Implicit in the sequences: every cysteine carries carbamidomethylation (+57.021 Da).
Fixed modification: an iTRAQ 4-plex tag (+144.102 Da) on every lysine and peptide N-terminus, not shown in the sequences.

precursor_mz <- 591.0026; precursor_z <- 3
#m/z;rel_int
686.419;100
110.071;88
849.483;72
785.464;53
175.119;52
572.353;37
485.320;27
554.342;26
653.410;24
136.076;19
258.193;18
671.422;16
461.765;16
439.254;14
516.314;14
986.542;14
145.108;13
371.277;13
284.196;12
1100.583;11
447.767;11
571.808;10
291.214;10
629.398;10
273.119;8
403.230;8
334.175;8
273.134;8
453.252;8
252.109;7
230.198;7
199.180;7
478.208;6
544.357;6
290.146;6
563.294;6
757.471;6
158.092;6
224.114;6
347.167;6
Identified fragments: 175.119 (y1) | 290.146 (y2) | 403.230 (y3) | 516.314 (y4) | 629.398 (y5) | 686.419 (y6) | 849.483 (y7) | 986.542 (y8) | 1100.583 (y9) | 258.193 (b1) | 371.277 (b2) | 485.320 (b3) | 572.353 (b4) | 671.422 (b5) | 785.464 (b6) | 461.765 (b7²⁺) | 571.808 (b9²⁺) | 158.092 (y1-NH3) | 273.119 (y2-NH3) | 554.342 (b4-H2O) | 653.410 (b5-H2O) | 453.252 (b7-NH3²⁺) | 563.294 (b9-NH3²⁺) | 230.198 (a1) | 544.357 (a4) | 757.471 (a6) | 224.114 (int(NH-CO)) | 252.109 (int(NH)) | 284.196 (int(GLL)) | 334.175 (int(YGL)) | 110.071 (imm. H) | 136.076 (imm. Y) | 145.108 (whole tag)
Proposed sequence: LINSVNHYGLLIDR [secure, 99%]
Share of listed intensity explained: 92%; Bonds covered: 13 of 13; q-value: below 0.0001; Protein: Cytosolic 5'-nucleotidase 1B (Nt5c1b, Q91YE9); Organism: Mus musculus; Residues whose order the peaks leave open: none

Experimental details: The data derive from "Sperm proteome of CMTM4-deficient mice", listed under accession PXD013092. The origin of the sample is Mus musculus. Recorded for this sample: material: sperm; itraq mix: Cmtm4 knockout and wild type. Enzyme: trypsin. Spectrometer: Q Exactive.